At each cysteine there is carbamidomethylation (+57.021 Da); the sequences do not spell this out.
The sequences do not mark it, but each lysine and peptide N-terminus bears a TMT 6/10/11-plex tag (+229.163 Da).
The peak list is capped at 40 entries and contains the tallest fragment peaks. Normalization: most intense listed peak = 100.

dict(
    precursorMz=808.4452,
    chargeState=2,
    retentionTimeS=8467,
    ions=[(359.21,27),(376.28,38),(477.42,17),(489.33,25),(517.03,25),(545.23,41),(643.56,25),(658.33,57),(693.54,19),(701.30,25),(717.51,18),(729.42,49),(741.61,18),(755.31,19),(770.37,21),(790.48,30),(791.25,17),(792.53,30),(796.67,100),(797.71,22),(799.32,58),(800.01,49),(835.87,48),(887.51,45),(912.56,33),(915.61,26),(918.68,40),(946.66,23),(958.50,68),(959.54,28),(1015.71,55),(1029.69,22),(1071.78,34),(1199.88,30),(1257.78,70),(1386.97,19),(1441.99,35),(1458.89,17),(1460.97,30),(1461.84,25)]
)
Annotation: b1 = 359.21, b2 = 545.23, b3 = 658.33, y6 = 701.30, b4 = 729.42, p-H2O++ = 799.32, y7 = 887.51, b5 = 915.61, y8 = 958.50, y8 isotope = 959.54, b6 = 1029.69, y9 = 1071.78, b8 = 1199.88, y10 = 1257.78, b10 = 1441.99
Candidate sequences:
* EWLAWNGLLER (99%)
PTMs: only the fixed ones
Formula: C73[13C]4H115N18[15N]O19
Theoretical neutral mass: 1614.8721 Da
Share of listed intensity explained: 45%
Backbone bonds with an ion: 8 of 10
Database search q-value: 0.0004
From protein: Activating signal cointegrator complex subunit 2 (PAPYR_3510, A0ABQ8UNR8)
Residues: 266-276
Protein's organism: Paratrimastix pyriformis

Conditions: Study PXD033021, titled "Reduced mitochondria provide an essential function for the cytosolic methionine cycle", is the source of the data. The origin of the sample is Paratrimastix pyriformis. Conditions of this sample: material: cells; tmt channels: differential centrifugation subcellular fractions (LOPIT). enzyme=trypsin. Recorded with CID fragmentation (instrument: Orbitrap Fusion). Fragments were measured at unit resolution, so match them within 0.5 m/z.